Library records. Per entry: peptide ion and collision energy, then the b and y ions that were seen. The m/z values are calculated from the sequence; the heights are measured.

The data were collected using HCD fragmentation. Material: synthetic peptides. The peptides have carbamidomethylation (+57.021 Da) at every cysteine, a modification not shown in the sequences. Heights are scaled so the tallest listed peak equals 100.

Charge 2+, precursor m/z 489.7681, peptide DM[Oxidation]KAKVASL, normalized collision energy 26
132.102	19	y1
219.134	53	y2
263.070	16	b2
290.171	6	y3
358.737	9	y7 2+
380.705	12	b7 2+
424.221	28	b8 2+
432.255	100	y8 2+
462.202	6	b4
517.334	9	y5
588.372	31	y6
590.297	6	b5
689.365	16	b6
716.466	47	y7
760.402	34	b7
847.434	16	b8

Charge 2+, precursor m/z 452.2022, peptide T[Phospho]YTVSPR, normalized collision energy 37
175.119	18	y1
272.172	18	y2
359.204	100	y3
458.272	27	y4
559.320	19	y5
722.383	5	y6

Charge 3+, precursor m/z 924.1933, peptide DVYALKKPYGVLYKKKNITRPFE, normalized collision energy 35
148.060	5	y1
215.103	41	b2
378.166	100	b3
392.182	15	y3
449.203	72	b4
548.283	8	y4
562.287	7	b5
566.827	13	y9 2+
630.875	7	y10 2+
649.330	19	y5
712.406	5	y11 2+
762.414	15	y6
768.948	9	y12 2+
818.477	9	b7
846.993	14	y14 2+
876.457	54	y7
928.525	8	y15 2+
977.051	95	y16 2+
1004.552	69	y8
1041.099	34	y17 2+
1105.146	17	y18 2+
1132.647	52	y9
1161.688	8	y19 2+
1197.207	7	y20 2+
1260.742	18	y10
1278.739	5	y21 2+
1423.806	8	y11

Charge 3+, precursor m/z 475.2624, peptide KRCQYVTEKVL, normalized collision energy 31
132.102	87	y1
223.121	13	b3 2+
231.170	50	y2
285.203	10	b2
287.150	10	b4 2+
359.265	27	y3
368.682	37	b5 2+
418.216	27	b6 2+
445.234	7	b3
468.740	20	b7 2+
488.308	17	y4
533.261	57	b8 2+
573.293	30	b4
589.356	37	y5
597.308	100	b9 2+
646.843	47	b10 2+
688.424	13	y6
736.356	50	b5
835.424	77	b6
936.472	30	b7
1065.515	90	b8

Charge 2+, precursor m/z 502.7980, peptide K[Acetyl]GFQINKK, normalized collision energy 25
147.113	69	y1
228.134	75	b2
275.208	40	y2
375.203	68	b3
389.251	72	y3
417.745	11	y7 2+
502.335	65	y4
616.345	56	b5
630.393	46	y5
730.388	28	b6
777.462	81	y6
834.483	100	y7
858.483	39	b7

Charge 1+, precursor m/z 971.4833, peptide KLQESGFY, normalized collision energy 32
242.186	32	b2
329.150	23	y2
370.245	88	b3
499.287	71	b4
586.320	39	b5
643.341	45	b6
730.304	24	y6
790.409	100	b7

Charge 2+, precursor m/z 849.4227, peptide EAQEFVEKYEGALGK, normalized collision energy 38
147.113	29	y1
201.087	11	b2
204.134	100	y2
317.218	45	y3
329.146	44	b3
388.255	12	y4
445.277	48	y5
458.188	22	b4
547.298	3	y10 2+
574.320	29	y6
605.257	10	b5
620.832	3	y11 2+
685.354	2	y12 2+
704.325	6	b6
737.383	44	y7
749.383	2	y13 2+
833.368	2	b7
865.478	28	y8
994.520	32	y9
1093.589	21	y10
1124.526	2	b9
1240.657	14	y11
1253.568	2	b10
1369.700	6	y12
1497.758	1	y13

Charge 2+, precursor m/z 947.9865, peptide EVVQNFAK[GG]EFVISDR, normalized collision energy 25
175.119	14	y1
229.118	28	b2
290.146	12	y2
328.187	12	b3
377.178	100	y3
456.245	14	b4
490.262	74	y4
570.288	12	b5
589.330	32	y5
663.346	3	y10 2+
703.359	4	b11 2+
717.357	18	b6
720.367	17	y11 2+
736.399	39	y6
784.397	44	y12 2+
788.394	12	b7
833.931	78	y13 2+
865.441	57	y7
883.465	6	y14 2+
1030.532	15	b8
1107.579	42	y8
1159.574	10	b9
1178.616	72	y9
1306.643	9	b10
1325.685	39	y10
1405.711	14	b11
1439.728	54	y11
1518.795	16	b12
1567.786	17	y12
1605.827	2	b13
1666.855	3	y13

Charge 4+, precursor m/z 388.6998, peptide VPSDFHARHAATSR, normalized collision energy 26
175.119	2	y1
321.670	2	y6 2+
336.181	4	y9 3+
363.199	5	y3
385.204	11	y10 3+
399.187	1	b4
399.720	3	y7 2+
423.546	3	y11 3+
434.236	4	y4
435.239	15	y8 2+
452.557	29	y12 3+
484.908	100	y13 3+
503.768	12	y9 2+
505.273	4	y5
577.302	19	y10 2+
634.816	23	y11 2+
642.332	3	y6
678.332	55	y12 2+
683.315	6	b6

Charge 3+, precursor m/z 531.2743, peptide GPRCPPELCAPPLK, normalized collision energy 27
147.113	10	y1
155.081	1	b2
227.655	2	y4 2+
236.110	3	b4 2+
260.197	2	y2
263.173	2	y5 2+
284.637	75	b5 2+
311.183	4	b3
333.163	43	b6 2+
343.189	19	y6 2+
357.250	11	y3
397.684	70	b7 2+
399.731	18	y7 2+
454.226	51	b8 2+
454.302	100	y4
471.213	20	b4
512.778	2	y9 2+
525.340	48	y5
534.242	19	b9 2+
561.305	8	y10 2+
568.266	8	b5
569.760	13	b10 2+
618.287	3	b11 2+
666.813	2	b12 2+
685.370	90	y6
719.371	3	y12 2+
723.355	3	b13 2+
794.361	49	b7
798.454	51	y7
907.445	15	b8
927.497	11	y8
1024.550	6	y9
1138.513	2	b10

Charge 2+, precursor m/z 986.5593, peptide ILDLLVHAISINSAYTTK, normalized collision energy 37
147.113	14	y1
227.175	22	b2
248.160	17	y2
342.202	100	b3
349.208	21	y3
455.286	36	b4
512.271	13	y4
568.370	11	b5
583.309	6	y5
653.344	7	y12 2+
667.439	4	b6
670.341	5	y6
784.384	11	y7
804.498	12	b7
875.535	16	b8
897.468	4	y8
984.500	14	y9
988.619	11	b9
1075.651	5	b10
1097.584	11	y10
1168.621	15	y11
1302.778	4	b12
1305.680	20	y12
1404.748	4	y13

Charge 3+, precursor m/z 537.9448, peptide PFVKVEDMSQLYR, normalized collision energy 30
175.119	20	y1
245.128	31	b2
290.166	1	y4 2+
333.682	5	y5 2+
338.182	36	y2
344.197	16	b3
350.705	5	b6 2+
399.202	7	y6 2+
408.219	27	b7 2+
451.266	63	y3
472.292	2	b4
473.739	10	b8 2+
517.255	5	b9 2+
579.325	56	y4
581.284	4	b10 2+
634.819	43	y10 2+
666.357	100	y5
684.353	33	y11 2+
700.403	8	b6
757.887	45	y12 2+
797.397	30	y6
815.430	19	b7
912.424	28	y7
946.470	11	b8
1033.502	6	b9
1041.467	34	y8
1140.535	30	y9
1161.561	2	b10
1268.630	6	y10

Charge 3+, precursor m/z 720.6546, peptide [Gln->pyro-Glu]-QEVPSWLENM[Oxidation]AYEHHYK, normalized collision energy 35
147.113	43	y1
241.082	44	b2
292.651	5	y4 2+
310.176	83	y2
340.150	14	b3
357.172	14	y5 2+
437.203	5	b4
438.704	12	y6 2+
447.235	100	y3
524.235	5	b5
547.740	7	y8 2+
584.294	68	y4
604.761	25	y9 2+
669.283	30	y10 2+
710.314	16	b6
713.337	59	y5
725.825	52	y11 2+
818.864	29	y12 2+
862.380	34	y13 2+
876.400	64	y6
910.907	23	y14 2+
947.437	61	y7
1094.472	14	y8
1208.515	24	y9
1337.558	30	y10
1450.642	13	y11

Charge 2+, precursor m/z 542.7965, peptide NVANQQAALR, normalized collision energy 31
175.119	7	y1
214.119	37	b2
285.156	12	b3
288.203	4	y2
343.701	2	y6 2+
359.240	8	y3
399.199	2	b4
400.722	2	y7 2+
430.277	10	y4
436.241	2	y8 2+
485.775	2	y9 2+
527.257	2	b5
558.336	15	y5
686.394	13	y6
800.437	39	y7
871.474	100	y8